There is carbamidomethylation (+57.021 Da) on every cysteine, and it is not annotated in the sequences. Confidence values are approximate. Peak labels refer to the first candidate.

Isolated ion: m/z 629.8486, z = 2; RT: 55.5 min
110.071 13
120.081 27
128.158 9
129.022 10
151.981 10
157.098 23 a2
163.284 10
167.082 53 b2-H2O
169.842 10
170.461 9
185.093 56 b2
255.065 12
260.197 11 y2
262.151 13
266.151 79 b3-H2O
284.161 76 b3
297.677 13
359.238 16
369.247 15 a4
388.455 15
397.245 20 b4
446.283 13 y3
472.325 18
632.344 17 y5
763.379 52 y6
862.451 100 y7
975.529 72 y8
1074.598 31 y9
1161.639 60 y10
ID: PSVIVMADWLK (0.99)
Modified residues: none
Molecular formula: C59H95N13O15S
Mass error: +2.8 ppm
Explained intensity: 79%
Protein match: Oxysterol-binding protein-related protein 8 (OSBPL8, Q9BZF1)
Residues: 146-156
Protein's organism: Homo sapiens
Neutral mass: 1257.683 Da

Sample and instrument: Sample organism: Homo sapiens. Fragmentation: HCD.